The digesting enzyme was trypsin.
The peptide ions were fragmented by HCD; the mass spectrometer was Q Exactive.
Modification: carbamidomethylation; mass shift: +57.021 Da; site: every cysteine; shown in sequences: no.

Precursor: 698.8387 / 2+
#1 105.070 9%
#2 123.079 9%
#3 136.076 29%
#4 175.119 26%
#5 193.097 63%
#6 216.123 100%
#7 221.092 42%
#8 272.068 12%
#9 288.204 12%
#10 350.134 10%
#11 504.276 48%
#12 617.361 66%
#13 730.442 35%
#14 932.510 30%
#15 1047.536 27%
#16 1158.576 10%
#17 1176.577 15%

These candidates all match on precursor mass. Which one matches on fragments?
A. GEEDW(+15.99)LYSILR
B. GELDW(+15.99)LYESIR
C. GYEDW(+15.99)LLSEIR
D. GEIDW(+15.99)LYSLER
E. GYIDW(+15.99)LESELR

Answer: C
Matched b and y ions stand at 2 for A, 3 for B, 10 for C, 2 for D and 5 for E.

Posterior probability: 90%
Fragment ions: 136.08 (imm(Y)), 175.12 (y(1)), 193.10 (a(2)), 221.09 (b(2)), 288.20 (y(2)), 350.13 (b(3)), 504.28 (y(4)), 617.36 (y(5)), 730.44 (y(6)), 932.51 (y(7)), 1047.54 (y(8)), 1158.58 (y(9)-H2O), 1176.58 (y(9))